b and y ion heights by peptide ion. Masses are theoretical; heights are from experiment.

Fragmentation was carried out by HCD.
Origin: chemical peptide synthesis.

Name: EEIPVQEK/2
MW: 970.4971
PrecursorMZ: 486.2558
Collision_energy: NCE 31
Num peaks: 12
147.1128 31 y1
259.0925 334 b2
276.1554 31 y2
300.6712 461 y5 2+
357.2133 17 y6 2+
372.1765 13 b3
404.2140 115 y3
503.2824 97 y4
600.3351 999 y5
696.3563 17 b6
713.4192 108 y6
842.4618 6 y7

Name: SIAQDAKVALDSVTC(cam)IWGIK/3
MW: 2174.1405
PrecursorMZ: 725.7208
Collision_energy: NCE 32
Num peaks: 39
147.1128 171 y1
159.1128 63 y3 2+
201.1234 660 b2
260.1969 47 y2
272.1605 137 b3
317.2183 257 y3
388.7098 11 y6 2+
400.2191 48 b4
407.2269 8 b8 2+
439.2336 120 y7 2+
442.7455 15 b9 2+
499.2875 8 b10 2+
503.2976 326 y4
515.2460 55 b5
556.8010 51 b11 2+
586.2831 51 b6
600.3170 98 b12 2+
616.3817 165 y5
700.3750 39 b14 2+
714.3781 94 b7
776.4124 308 y6
795.4396 78 y14 2+
813.4465 140 b8
830.9582 58 y15 2+
877.4600 999 y7
884.4836 188 b9
888.4717 82 y16 2+
952.5009 75 y17 2+
958.4827 31 b18 2+
976.5284 143 y8
988.0195 340 y18 2+
997.5677 57 b10
1063.5604 201 y9
1112.5946 69 b11
1178.5874 223 y10
1199.6266 57 b12
1291.6715 96 y11
1362.7086 131 y12
1461.7770 51 y13

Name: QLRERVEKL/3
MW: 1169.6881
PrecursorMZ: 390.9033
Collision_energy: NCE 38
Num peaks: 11
132.1019 538 y1
242.1499 43 b2
260.1969 83 y2
342.2010 458 b5 2+
391.7352 129 b6 2+
398.2510 74 b3
456.2565 999 b7 2+
520.3040 511 b8 2+
521.8220 27 y8 2+
527.2936 269 b4
911.5057 36 b7

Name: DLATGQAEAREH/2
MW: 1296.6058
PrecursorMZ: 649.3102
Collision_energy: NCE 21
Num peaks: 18
156.0768 854 y1
229.1183 209 b2
285.1194 144 y2
300.1554 238 b3
401.2031 250 b4
499.7361 796 y9 2+
512.2576 284 y4
535.2547 999 y10 2+
586.2831 206 b6
591.7968 718 y11 2+
641.3002 646 y5
712.3373 367 y6
786.3629 158 b8
840.3959 202 y7
897.4173 436 y8
998.4650 183 y9
1013.5010 135 b10
1142.5437 356 b11

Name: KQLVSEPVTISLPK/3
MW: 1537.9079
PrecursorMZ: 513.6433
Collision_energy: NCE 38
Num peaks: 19
147.1128 114 y1
244.1656 999 y2
257.1608 46 b2
278.6763 11 b5 2+
357.2496 101 y3
370.2449 91 b3
391.7240 9 b7 2+
427.7709 81 y8 2+
444.2816 242 y4
469.3133 160 b4
556.3453 90 b5
557.3657 131 y5
658.4134 561 y6
685.3879 650 b6
757.4818 104 y7
782.4407 15 b7
854.5346 89 y8
881.5091 26 b8
982.5568 10 b9

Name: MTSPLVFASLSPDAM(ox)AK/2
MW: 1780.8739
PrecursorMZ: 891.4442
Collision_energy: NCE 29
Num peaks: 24
147.1128 70 y1
218.1499 40 y2
233.0954 45 b2
320.1275 68 b3
365.1853 102 y3
417.1802 61 b4
436.2224 137 y4
530.2643 199 b5
551.2494 31 y5
629.3327 212 b6
648.3021 520 y6
731.8842 294 y14 2+
735.3342 558 y7
775.4001 71 y15 2+
776.4011 91 b7
847.4382 42 b8
848.4182 258 y8
935.4503 561 y9
1006.4874 616 y10
1153.5558 999 y11
1252.6241 259 y12
1365.7083 46 y13
1462.7610 101 y14
1549.7931 33 y15

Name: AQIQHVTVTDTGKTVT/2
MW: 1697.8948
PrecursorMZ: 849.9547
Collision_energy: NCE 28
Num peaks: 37
110.0706 75 Imm-H
120.0655 9 y1
200.1030 999 b2
219.1339 33 y2
313.1870 313 b3
320.1816 48 y3
441.2456 118 b4
448.2766 90 y4
505.2980 110 y5
511.7719 25 y10 2+
547.2855 47 b10 2+
578.3045 548 b5
597.8093 38 b11 2+
606.3457 240 y6
629.8355 80 y12 2+
677.3729 813 b6
690.3675 171 b13 2+
693.8648 20 y13 2+
721.3727 75 y7
740.8914 850 b14 2+
750.4069 112 y14 2+
778.4206 267 b7
790.4255 361 b15 2+
814.4361 21 y15 2+
822.4203 166 y8
877.4890 372 b8
921.4888 106 y9
978.5367 159 b9
1022.5364 340 y10
1093.5636 420 b10
1121.6049 182 y11
1194.6113 150 b11
1251.6328 342 b12
1258.6637 209 y12
1379.7278 107 b13
1386.7223 53 y13
1499.8064 45 y14